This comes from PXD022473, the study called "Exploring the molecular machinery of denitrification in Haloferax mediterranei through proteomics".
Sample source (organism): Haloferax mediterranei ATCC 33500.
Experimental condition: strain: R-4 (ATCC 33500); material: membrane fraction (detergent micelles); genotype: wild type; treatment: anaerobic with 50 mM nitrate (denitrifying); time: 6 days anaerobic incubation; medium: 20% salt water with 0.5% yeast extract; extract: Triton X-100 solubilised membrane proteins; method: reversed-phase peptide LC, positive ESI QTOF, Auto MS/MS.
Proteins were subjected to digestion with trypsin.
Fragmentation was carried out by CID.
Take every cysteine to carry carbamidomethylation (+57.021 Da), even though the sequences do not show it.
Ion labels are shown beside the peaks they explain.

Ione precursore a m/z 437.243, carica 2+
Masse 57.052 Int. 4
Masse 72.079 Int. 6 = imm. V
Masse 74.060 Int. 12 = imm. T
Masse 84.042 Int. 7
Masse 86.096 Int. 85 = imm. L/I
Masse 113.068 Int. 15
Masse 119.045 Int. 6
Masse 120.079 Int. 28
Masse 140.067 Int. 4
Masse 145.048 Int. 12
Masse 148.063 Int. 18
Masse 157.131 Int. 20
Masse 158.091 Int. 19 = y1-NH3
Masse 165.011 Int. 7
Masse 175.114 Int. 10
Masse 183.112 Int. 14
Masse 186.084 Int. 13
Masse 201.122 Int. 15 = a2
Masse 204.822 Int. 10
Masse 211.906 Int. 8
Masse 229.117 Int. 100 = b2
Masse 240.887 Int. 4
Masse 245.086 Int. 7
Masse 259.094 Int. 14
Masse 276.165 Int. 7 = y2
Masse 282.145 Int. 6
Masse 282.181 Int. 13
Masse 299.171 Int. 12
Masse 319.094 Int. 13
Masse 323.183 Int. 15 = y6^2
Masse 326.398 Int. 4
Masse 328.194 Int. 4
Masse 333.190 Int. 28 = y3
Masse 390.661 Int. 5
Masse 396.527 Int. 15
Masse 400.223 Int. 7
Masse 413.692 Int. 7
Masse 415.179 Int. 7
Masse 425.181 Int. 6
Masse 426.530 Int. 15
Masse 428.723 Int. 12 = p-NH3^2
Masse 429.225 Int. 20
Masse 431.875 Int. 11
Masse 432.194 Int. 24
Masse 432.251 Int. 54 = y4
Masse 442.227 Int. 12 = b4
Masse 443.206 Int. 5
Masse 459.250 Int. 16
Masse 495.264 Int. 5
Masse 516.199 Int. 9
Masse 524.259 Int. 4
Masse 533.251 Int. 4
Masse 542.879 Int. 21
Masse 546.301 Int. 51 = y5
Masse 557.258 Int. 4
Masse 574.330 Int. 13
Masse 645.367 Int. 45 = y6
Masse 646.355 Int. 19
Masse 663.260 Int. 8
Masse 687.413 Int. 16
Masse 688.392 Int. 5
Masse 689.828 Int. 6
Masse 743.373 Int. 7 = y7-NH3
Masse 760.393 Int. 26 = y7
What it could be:
- LDVNVGTR (prob. 0.99)
Mods: none | Cleavages seen: 6 of 7 | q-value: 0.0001 | Species: Haloferax mediterranei | Neutral mass: 872.471 Da